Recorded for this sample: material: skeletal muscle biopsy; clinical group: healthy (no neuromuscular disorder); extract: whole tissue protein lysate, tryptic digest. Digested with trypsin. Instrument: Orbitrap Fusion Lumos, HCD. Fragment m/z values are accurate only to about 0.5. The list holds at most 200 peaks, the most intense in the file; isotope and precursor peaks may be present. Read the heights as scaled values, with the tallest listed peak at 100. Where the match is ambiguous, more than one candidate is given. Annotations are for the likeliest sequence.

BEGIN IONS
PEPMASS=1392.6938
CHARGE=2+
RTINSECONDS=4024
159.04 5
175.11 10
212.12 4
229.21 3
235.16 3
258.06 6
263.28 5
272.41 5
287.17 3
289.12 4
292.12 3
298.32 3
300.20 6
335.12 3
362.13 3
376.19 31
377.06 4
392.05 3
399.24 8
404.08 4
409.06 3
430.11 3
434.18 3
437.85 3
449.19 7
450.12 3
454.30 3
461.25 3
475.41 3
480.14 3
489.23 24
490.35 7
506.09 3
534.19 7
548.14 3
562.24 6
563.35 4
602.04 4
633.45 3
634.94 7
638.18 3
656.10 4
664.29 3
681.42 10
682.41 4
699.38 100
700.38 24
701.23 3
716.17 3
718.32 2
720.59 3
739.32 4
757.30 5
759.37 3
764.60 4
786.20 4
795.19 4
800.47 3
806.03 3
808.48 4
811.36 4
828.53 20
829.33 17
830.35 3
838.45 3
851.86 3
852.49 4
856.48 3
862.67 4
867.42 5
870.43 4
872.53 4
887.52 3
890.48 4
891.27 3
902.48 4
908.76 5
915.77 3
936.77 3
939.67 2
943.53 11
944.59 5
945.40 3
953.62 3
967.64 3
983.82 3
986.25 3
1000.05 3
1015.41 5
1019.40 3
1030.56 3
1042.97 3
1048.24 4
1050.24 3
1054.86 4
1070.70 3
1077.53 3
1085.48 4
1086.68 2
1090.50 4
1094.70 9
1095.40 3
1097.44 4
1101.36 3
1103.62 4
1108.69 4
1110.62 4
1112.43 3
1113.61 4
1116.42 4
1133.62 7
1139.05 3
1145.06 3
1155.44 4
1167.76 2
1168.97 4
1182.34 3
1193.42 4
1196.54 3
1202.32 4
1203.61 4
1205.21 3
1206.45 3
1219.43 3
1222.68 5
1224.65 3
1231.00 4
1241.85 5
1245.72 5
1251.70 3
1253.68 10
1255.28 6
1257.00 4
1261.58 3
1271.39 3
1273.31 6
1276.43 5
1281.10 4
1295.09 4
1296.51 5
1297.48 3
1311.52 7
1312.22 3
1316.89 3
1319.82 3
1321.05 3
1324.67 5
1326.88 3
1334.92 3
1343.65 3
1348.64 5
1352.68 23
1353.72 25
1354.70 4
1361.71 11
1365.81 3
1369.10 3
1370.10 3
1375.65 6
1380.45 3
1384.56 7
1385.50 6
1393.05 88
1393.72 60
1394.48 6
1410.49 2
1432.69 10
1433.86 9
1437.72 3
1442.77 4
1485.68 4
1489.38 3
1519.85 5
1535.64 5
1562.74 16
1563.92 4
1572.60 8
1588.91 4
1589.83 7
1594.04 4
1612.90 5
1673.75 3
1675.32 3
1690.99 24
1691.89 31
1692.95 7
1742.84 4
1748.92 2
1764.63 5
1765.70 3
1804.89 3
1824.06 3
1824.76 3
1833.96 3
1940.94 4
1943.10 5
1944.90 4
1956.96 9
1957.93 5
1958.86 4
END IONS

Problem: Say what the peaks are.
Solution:
| m/z | ion |
|---|---|
| 159.04 | imm W |
| 175.11 | y1 |
| 235.16 | a2 |
| 289.12 | y2 |
| 376.19 | y3 |
| 377.06 | y3 13C |
| 449.19 | b3 |
| 450.12 | b3 13C |
| 489.23 | y4 |
| 490.35 | y4 13C |
| 562.24 | b4 |
| 633.45 | a5 |
| 681.42 | y6-H2O |
| 699.38 | y6 |
| 700.38 | y6 13C |
| 828.53 | y7 |
| 943.53 | y8 |
| 944.59 | y8 13C |
| 1196.54 | b9 |
| 1222.68 | y10 |
| 1324.67 | a10 |
| 1352.68 | b10 |
| 1432.69 | y12 |
| 1433.86 | y12 13C |
| 1562.74 | b12 |
| 1563.92 | b12 13C |
| 1588.91 | y13 |
| 1690.99 | b13 |
| 1691.89 | b13 13C |
| 1956.96 | b15 |
| 1957.93 | b15 13C |

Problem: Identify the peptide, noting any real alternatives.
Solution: YVWLVYEQDRPLKC[Trioxidation]DEPILSNR
Estimated probability: 90%
Runners-up: none

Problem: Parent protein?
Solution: Phosphatidylethanolamine-binding protein 1 (PEBP1, P30086), residues 120 to 141.

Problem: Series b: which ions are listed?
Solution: b3, b4, b9, b10, b12, b13 and b15.